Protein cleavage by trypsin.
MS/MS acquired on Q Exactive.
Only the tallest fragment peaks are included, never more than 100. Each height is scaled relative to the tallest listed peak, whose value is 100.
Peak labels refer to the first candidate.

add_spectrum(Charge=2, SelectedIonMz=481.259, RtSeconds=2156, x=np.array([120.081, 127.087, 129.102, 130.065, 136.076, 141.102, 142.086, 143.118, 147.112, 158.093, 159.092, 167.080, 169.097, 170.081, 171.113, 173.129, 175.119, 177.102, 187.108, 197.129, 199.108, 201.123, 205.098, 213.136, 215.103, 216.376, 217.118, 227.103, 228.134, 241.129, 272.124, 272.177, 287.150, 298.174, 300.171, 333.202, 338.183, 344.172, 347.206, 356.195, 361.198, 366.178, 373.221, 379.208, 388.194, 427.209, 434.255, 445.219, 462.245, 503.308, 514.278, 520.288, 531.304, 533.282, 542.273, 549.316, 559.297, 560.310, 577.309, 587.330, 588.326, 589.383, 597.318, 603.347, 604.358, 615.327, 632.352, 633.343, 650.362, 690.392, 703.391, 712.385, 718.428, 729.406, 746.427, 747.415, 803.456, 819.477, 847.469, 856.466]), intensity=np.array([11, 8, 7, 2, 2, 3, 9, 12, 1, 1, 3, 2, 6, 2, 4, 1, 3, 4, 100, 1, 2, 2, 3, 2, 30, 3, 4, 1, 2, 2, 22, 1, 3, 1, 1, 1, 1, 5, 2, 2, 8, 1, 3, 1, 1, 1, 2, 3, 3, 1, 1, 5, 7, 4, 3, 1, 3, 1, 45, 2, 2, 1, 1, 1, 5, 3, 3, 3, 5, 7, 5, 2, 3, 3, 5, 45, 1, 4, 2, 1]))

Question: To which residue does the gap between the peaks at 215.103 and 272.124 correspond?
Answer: The residue mass of glycine (G) is 57.021, which matches the gap of 57.021.

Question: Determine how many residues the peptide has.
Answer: Its length is 9 residues.

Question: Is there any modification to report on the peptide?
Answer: None to report.

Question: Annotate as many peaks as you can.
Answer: y2 = 217.12; y3 = 373.22; y4 = 520.29; y5 = 577.31; y6 = 690.39; y7 = 747.42; b2 = 215.10; b3 = 272.12; y2-H2O = 199.11; y3-NH3 = 356.20; y5-H2O = 559.30; y7-H2O = 729.41; a2 = 187.11; GL-CO internal = 143.12; GL internal = 171.11; GF-CO internal = 177.10; GF internal = 205.10; GLG internal = 228.13; GFR internal = 361.20; GFRT internal = 462.25; imm(F) = 120.08

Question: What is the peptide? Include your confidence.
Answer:
* DVGLGFRTP - 0.99

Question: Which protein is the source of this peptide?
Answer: 40S ribosomal protein S11 (AA0117_g733, A0A177DY53, Alternaria alternata), residues 40 to 48 (shared; other genes: 3).

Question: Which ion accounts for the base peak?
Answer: You are looking at a2 at m/z 187.108, which corresponds to the first 2 residues (DV), charge 1+, minus CO.

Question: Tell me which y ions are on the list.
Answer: y2, y3, y4, y5, y6 and y7.